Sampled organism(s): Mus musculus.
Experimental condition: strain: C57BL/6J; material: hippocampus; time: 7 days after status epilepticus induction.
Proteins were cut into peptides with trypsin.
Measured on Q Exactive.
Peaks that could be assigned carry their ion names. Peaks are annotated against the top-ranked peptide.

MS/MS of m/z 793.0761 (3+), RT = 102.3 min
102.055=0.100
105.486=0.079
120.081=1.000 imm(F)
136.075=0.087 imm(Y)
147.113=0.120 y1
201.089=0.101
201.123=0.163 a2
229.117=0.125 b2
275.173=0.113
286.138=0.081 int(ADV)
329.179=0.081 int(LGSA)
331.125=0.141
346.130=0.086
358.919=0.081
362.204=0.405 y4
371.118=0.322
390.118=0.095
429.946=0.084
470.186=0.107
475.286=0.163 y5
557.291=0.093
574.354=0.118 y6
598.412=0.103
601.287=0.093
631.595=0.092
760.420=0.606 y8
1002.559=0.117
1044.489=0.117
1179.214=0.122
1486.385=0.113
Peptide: LDTFRGVAFVGGFSYADVLGSAK, probability 90%; or ESGDVLLSGADIFAELGEVISGAK, probability 5%
More than one sequence is compatible with the scan.
Precursor error: -2.1 ppm
Matched intensity: 58%
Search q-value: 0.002
Protein match: Phosphoribosylformylglycinamidine synthase (Pfas, Q5SUR0)
Residues: 1104-1126
Species: Mus musculus
Neutral mass: 2376.206 Da
Order not fixed by the main ion series: L1-D2, T3-Y15, A16-D17, G20-A22